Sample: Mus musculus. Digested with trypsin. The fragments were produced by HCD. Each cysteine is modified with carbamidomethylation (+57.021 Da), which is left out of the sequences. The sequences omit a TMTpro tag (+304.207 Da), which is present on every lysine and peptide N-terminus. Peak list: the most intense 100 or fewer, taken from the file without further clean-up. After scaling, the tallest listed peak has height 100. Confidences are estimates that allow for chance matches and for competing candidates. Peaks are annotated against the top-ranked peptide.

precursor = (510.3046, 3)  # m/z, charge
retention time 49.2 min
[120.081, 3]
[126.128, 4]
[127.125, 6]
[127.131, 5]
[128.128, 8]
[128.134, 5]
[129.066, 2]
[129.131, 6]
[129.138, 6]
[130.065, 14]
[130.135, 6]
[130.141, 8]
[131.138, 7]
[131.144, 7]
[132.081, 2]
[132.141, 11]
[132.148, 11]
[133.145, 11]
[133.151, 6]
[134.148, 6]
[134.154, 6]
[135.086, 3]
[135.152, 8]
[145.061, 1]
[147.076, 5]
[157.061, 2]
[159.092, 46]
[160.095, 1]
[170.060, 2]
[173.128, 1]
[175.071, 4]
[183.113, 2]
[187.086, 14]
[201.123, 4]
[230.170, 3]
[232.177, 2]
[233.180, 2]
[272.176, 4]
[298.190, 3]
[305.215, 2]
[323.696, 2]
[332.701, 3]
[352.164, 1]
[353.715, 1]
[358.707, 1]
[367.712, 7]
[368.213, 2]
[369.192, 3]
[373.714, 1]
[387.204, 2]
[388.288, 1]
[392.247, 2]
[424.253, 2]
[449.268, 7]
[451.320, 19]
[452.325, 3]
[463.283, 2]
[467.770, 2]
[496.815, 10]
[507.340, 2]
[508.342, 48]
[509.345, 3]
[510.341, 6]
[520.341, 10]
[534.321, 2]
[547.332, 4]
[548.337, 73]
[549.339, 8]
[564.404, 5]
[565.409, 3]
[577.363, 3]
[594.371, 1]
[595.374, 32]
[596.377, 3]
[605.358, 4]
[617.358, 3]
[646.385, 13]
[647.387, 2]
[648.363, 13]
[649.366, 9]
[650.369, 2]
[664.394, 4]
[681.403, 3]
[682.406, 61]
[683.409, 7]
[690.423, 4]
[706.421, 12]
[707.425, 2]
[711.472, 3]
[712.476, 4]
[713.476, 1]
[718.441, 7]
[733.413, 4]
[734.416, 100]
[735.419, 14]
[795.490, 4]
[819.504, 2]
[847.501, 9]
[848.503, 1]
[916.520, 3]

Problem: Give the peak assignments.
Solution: 451.320 is y1 +K; 508.342 is y2 +G; 595.374 is y3 +S; 298.190 is y3^2; 682.406 is y4 +S; 795.490 is y5 +I; 392.247 is b1 +S; 449.268 is b2 +G; 548.337 is b3 +V; 734.416 is b4 +W; 847.501 is b5 +I; 577.363 is y3-H2O; 664.394 is y4-H2O; 332.701 is y4-H2O^2; 916.520 is b6-H2O; 520.341 is a3; 706.421 is a4; 819.504 is a5; 145.061 is internal SG; 147.076 is internal SS-CO; 157.061 is internal SS-H2O; 173.128 is internal IS-CO; 175.071 is internal SS; 183.113 is internal IS-H2O; 201.123 is internal IS; 369.192 is internal WIS-H2O; 387.204 is internal WIS; 159.092 is immonium W; 305.215 is intact tag; 126.128 is reporter; 127.125 is reporter; 127.131 is reporter; 128.128 is reporter; 128.134 is reporter; 129.131 is reporter; 129.138 is reporter; 130.135 is reporter; 130.141 is reporter; 131.138 is reporter; 131.144 is reporter; 132.141 is reporter; 132.148 is reporter; 133.145 is reporter; 133.151 is reporter; 134.148 is reporter; 134.154 is reporter; 135.152 is reporter; 160.095 is immonium W+i; 452.325 is y1+i; 509.345 is y2+i; 549.339 is b3+i; 596.377 is y3+i; 683.409 is y4+i; 707.425 is a4+i; 735.419 is b4+i; 848.503 is b5+i

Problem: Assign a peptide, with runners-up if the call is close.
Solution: SGVWISSGK 99%

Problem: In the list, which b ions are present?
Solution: b1, b2, b3, b4 and b5.